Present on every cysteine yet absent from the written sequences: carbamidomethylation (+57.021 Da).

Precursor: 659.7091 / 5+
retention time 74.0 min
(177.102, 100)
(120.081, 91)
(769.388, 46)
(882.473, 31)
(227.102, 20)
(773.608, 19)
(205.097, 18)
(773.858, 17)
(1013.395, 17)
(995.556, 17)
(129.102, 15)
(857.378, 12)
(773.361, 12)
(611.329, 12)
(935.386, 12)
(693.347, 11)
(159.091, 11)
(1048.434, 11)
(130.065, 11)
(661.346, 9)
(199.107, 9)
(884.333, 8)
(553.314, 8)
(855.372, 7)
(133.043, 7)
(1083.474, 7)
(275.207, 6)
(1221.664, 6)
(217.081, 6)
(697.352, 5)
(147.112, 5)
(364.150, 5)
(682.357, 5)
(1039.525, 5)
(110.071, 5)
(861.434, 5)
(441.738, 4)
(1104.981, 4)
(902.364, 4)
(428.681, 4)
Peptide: GFSEEHNTWEPEKNLDCPELISEFMKK (confidence 90%)
PTMs: only the fixed ones
Error: +2.5 ppm
Intensity explained: 73%
Backbone bonds with an ion: 11 of 26
From protein: Chromobox protein homolog 5 (CBX5, P45973)
Position in protein: 43-69
Order taken from the database: G1-F2, S3-T8, W9-E10, P11-C17, P18-E19, F24-M25
Interpreted peaks: 147.112 y1 | 275.207 y2 | 553.314 y4 | 682.357 y5 | 769.388 y6 | 882.473 y7 | 441.738 y7²⁺ | 995.556 y8 | 611.329 y10²⁺ | 1039.525 y17²⁺ | 693.347 y17³⁺ | 205.097 b2 | 902.364 b8 | 129.102 y1-H2O | 177.102 a2 | 199.107 EP-CO internal | 217.081 SE internal | 227.102 EP internal | 364.150 FSE internal | 697.352 PEKNLD internal | 110.071 imm H | 120.081 imm F | 133.043 imm C(cam) | 159.091 imm W

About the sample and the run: Derived from Homo sapiens. The study asks which proteins lenalidomide targets for ubiquitination and degradation in myeloid cells relevant to del(5q) myelodysplastic syndrome. Triplex SILAC-labelled cells treated with DMSO or lenalidomide at several doses were mixed and analysed both after diGly (K-ε-GG) ubiquitin remnant enrichment and at the whole proteome level, each with two label-swapped replicates and basic reversed-phase fractionation. Conditions of this sample: extract: whole proteome; method: triplex SILAC (light/medium/heavy), basic reversed-phase fractionation, Q Exactive; silac mix: light lenalidomide 1 uM, medium lenalidomide 10 uM, heavy DMSO; fraction: 08. Proteolysis: trypsin. Dissociation method: HCD.